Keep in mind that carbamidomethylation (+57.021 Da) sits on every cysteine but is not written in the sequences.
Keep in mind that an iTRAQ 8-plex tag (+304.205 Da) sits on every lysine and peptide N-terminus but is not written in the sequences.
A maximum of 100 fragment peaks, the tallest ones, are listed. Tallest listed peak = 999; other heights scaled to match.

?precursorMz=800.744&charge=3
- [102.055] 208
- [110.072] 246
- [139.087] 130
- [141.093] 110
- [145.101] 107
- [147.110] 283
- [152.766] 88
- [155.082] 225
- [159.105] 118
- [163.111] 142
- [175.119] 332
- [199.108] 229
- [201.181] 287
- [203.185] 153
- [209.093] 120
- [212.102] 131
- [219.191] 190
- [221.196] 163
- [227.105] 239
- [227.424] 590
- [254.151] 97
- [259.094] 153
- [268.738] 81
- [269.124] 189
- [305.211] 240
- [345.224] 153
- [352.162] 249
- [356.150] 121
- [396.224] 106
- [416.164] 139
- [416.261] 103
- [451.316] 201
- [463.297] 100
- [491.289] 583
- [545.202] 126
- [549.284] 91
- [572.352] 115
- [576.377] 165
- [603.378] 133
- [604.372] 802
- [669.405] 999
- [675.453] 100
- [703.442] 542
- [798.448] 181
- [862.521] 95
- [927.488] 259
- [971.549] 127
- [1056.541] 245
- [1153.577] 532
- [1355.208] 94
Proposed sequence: WIVPGGGM[+15.9949]EPEEEPGVAAVR
Estimated confidence: 0.99
Modified residues: oxidation on M8; Bond coverage: 13 of 19; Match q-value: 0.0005; Precursor neutral mass: 2399.210 Da
Marked peaks: 175.12 [y1]; 345.22 [y3]; 416.26 [y4]; 572.35 [y6]; 669.41 [y7]; 798.45 [y8]; 927.49 [y9]; 1056.54 [y10]; 1153.58 [y11]; 491.29 [b1]; 604.37 [b2]; 703.44 [b3]; 971.55 [b7]; 463.30 [a1]; 576.38 [a2]; 675.45 [a3]; 155.08 [int(PG)]; 212.10 [int(PGG)]; 254.15 [int(VPG)]; 259.09 [int(EE)]; 269.12 [int(PGGG)]; 396.22 [int(PGVAA)]; 545.20 [int(PGGGM[+15.9949]E)]; 102.06 [imm(E)]; 305.21 [intact tag]

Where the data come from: The sample comes from Capra hircus. Experimental condition: strain: Anhui white goat; material: ovary; itraq mix: prepubertal and pubertal ovaries. Digestion was done with trypsin. Run on Q Exactive HF.